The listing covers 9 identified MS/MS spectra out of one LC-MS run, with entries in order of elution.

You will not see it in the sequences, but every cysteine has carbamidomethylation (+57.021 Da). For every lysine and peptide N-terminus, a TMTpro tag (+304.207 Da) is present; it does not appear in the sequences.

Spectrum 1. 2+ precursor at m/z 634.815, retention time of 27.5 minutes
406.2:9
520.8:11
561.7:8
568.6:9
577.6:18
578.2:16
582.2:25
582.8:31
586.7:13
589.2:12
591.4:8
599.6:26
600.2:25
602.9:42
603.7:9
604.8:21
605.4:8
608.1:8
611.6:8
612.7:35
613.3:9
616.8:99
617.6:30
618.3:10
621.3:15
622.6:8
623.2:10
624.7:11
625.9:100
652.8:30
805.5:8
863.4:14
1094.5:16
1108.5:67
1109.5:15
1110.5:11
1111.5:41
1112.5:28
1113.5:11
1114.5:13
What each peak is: 406.2 (b(1)), 621.3 (b(4)), 625.9 (parent-H2O^2), 805.5 (b(6)), 863.4 (y(8)), 1094.5 (b(8))
Peptide call: TTGGPSCER
How sure: 90%
From protein: TolB (KY5_1933, A0A291Q5D3); Protein positions: 106-114; Observed mass: 1267.615 Da

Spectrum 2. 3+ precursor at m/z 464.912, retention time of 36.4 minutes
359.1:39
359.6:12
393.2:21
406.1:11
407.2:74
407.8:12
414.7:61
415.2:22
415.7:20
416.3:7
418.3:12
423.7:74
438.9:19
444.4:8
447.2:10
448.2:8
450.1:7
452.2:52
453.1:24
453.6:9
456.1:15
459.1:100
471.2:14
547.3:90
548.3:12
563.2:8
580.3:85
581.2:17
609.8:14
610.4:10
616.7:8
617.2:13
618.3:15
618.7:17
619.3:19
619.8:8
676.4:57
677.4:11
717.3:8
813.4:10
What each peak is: 359.1 (y(5)^2), 407.2 (b(4)^2), 418.3 (b(1)), 423.7 (y(6)^2), 452.2 (y(3)), 459.1 (parent-H2O^3), 471.2 (b(5)^2), 547.3 (b(2)), 548.3 (b(2) isotope), 563.2 (y(4)-NH3), 580.3 (y(4)), 581.2 (y(4) isotope), 609.8 (b(7)^2), 676.4 (b(3)), 677.4 (b(3) isotope), 717.3 (y(5)), 813.4 (b(4))
Peptide call: LEEHQYNR
How sure: 99%
From protein: Uncharacterized protein (KY5_6033, A0A291QH70); Protein positions: 351-358; Observed mass: 1391.714 Da

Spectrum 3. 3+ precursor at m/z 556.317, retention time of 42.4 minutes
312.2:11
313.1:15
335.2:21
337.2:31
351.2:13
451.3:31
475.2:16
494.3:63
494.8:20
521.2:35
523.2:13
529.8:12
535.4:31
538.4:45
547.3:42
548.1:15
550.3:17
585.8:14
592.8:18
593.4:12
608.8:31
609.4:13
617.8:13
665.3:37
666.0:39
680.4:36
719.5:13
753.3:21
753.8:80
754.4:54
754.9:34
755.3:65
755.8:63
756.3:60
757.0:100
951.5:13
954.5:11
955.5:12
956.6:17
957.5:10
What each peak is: 451.3 (y(1)), 475.2 (y(6)^2), 494.3 (b(7)^2), 550.3 (parent-H2O^3), 608.8 (b(9)^2), 680.4 (y(3))
Peptide call: SGLRPGDNDK
How sure: 90%
From protein: Lipoprotein (KY5_5203c, A0A291QET4); Protein positions: 289-298; Observed mass: 1665.929 Da

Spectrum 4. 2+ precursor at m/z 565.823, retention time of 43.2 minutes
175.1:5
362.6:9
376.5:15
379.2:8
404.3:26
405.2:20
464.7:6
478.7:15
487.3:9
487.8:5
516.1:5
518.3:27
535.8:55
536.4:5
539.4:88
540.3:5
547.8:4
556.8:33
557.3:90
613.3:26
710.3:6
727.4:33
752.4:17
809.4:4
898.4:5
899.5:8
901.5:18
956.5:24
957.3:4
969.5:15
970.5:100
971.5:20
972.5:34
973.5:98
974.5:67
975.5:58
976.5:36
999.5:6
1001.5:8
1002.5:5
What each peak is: 175.1 (y(1)), 379.2 (y(3)), 404.3 (b(1)), 478.7 (b(6)^2), 516.1 (y(4)), 518.3 (b(2)), 557.3 (parent-H2O^2), 613.3 (y(5)), 710.3 (y(6)-NH3), 727.4 (y(6)), 752.4 (b(4)), 809.4 (b(5)), 956.5 (b(6)), 957.3 (b(6) isotope)
Peptide call: VNPHGFR
How sure: 99%
From protein: Small ribosomal subunit protein uS3 (rpsC, A0A291QDP0); Protein positions: 5-11; Observed mass: 1129.631 Da

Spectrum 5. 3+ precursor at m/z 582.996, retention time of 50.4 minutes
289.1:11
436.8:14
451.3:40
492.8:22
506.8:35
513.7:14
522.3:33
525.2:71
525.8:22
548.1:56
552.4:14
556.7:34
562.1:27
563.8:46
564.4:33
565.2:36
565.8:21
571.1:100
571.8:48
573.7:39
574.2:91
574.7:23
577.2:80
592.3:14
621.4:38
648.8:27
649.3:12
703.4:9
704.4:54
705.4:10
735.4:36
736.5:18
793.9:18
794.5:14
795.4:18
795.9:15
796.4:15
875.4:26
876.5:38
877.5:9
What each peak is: 436.8 (y(5)^2), 451.3 (y(1)), 506.8 (b(8)^2), 522.3 (y(7)^2), 563.8 (b(9)^2), 564.4 (y(2)), 577.2 (parent-H2O^3), 592.3 (b(10)^2), 621.4 (y(3)), 648.8 (b(11)^2), 704.4 (b(5)), 705.4 (b(5) isotope), 735.4 (y(4)), 736.5 (y(4) isotope), 875.4 (b(7))
Peptide call: LGGGDNGHNGLK
How sure: 99%
From protein: Peptidyl-tRNA hydrolase (pth, A0A291QA45); Protein positions: 117-128; Observed mass: 1745.966 Da

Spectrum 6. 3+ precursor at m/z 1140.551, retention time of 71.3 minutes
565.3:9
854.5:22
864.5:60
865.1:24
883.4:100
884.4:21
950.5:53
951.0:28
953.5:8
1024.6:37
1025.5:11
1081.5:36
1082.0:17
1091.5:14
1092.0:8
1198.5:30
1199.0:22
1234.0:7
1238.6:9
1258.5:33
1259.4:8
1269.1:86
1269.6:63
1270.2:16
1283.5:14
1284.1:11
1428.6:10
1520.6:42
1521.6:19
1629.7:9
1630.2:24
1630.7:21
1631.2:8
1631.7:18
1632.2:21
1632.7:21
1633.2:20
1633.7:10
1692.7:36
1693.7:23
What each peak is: 565.3 (y(3)), 854.5 (y(5)), 864.5 (y(11)^2), 883.4 (b(5)), 884.4 (b(5) isotope), 950.5 (y(13)^2), 953.5 (y(6)), 1024.6 (y(7)), 1025.5 (y(7) isotope), 1081.5 (y(15)^2), 1091.5 (b(14)^2), 1198.5 (b(16)^2), 1234.0 (b(17)^2), 1238.6 (y(9)), 1258.5 (b(8)), 1259.4 (b(8) isotope), 1269.1 (y(18)^2), 1283.5 (b(18)^2), 1428.6 (b(20)^2), 1520.6 (b(10)), 1521.6 (b(10) isotope), 1692.7 (b(12)), 1693.7 (b(12) isotope)
Peptide call: MACTDPYDFDGDGKVDAVCEGGK
How sure: 90%
From protein: Secreted subtilisin-like protease (KY5_1732, A0A291Q4P7); Protein positions: 479-501; Observed mass: 3418.631 Da

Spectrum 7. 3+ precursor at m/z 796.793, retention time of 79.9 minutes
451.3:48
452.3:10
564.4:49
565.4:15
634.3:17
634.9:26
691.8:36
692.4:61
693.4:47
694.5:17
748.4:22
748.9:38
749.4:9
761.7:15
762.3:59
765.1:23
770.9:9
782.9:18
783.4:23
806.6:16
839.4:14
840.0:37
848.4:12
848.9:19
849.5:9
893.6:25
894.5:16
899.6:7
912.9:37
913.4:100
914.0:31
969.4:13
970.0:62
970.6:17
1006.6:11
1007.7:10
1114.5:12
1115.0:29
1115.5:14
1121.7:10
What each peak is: 451.3 (y(1)), 452.3 (y(1) isotope), 564.4 (y(2)), 565.4 (y(2) isotope), 634.3 (b(9)^2), 691.8 (b(10)^2), 693.4 (y(3)), 694.5 (y(3) isotope), 748.9 (b(11)^2), 806.6 (y(4)), 839.4 (b(13)-H2O^2), 848.9 (b(13)^2), 893.6 (y(5)), 894.5 (y(5) isotope), 913.4 (b(14)^2), 970.0 (b(15)^2), 1006.6 (y(6)), 1121.7 (y(7))
Peptide call: RYGTVTAVDDLSLEIK
How sure: 99%
From protein: Putative ABC transporter ATP-binding protein (KY5_0647, A0A291Q2E5); Protein positions: 10-25; Observed mass: 2387.357 Da

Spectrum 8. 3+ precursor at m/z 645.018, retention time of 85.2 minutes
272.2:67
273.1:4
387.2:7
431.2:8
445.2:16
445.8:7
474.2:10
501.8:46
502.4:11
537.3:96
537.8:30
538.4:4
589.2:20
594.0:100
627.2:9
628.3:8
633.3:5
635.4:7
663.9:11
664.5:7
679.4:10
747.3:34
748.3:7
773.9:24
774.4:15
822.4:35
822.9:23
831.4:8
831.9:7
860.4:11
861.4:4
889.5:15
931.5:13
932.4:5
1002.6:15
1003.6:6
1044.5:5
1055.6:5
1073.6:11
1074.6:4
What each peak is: 272.2 (y(2)), 387.2 (y(3)), 445.2 (b(5)^2), 474.2 (y(4)), 501.8 (b(6)^2), 537.3 (b(7)^2), 589.2 (y(5)), 594.0 (b(8)^2), 635.4 (b(9)-H2O^2), 663.9 (b(10)-H2O^2), 679.4 (b(3)), 747.3 (y(7)), 748.3 (y(7) isotope), 773.9 (b(12)^2), 822.4 (b(13)-H2O^2), 831.4 (b(13)^2), 860.4 (y(8)), 861.4 (y(8) isotope), 889.5 (b(5)), 931.5 (y(9)), 932.4 (y(9) isotope), 1002.6 (b(6)), 1003.6 (b(6) isotope), 1044.5 (y(10)), 1055.6 (b(7)-H2O), 1073.6 (b(7)), 1074.6 (b(7) isotope)
Peptide call: LTCPIIALTGDSDPR
How sure: 99%
From protein: Thioesterase in siderophore biosynthesis gene cluster (KY5_5449c, A0A291QG15); Protein positions: 187-201; Observed mass: 1932.032 Da

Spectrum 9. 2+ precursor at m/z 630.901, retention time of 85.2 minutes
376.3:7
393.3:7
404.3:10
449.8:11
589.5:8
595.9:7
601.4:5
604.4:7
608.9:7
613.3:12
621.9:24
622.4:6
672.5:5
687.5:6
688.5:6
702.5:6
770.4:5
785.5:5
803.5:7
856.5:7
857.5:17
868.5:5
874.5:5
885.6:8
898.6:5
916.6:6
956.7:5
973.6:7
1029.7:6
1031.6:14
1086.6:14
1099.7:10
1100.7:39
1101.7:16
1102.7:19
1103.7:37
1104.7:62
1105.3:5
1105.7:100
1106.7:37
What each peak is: 376.3 (b(1)), 589.5 (b(3)), 621.9 (parent-H2O^2), 672.5 (y(6)), 702.5 (b(4)), 785.5 (b(5)-H2O), 803.5 (b(5)), 868.5 (y(8)-NH3), 885.6 (y(8)), 898.6 (b(6)-H2O), 916.6 (b(6)), 1029.7 (b(7)), 1086.6 (b(8))
Peptide call: ANVLTILGR
How sure: 90%
From protein: OmpR/PhoB-type domain-containing protein (KY5_3514, A0A291QA76); Protein positions: 941-949; Observed mass: 1259.787 Da

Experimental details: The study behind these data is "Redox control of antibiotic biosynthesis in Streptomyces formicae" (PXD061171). Biological source: Streptomyces formicae. Sample details: material: whole-cell biomass; medium: SFM agar; time: 5 days growth. The proteins had been digested by trypsin. Spectra were acquired by CID fragmentation; the instrument was Orbitrap Eclipse. Fragments were measured at unit resolution, so match them within 0.5 m/z.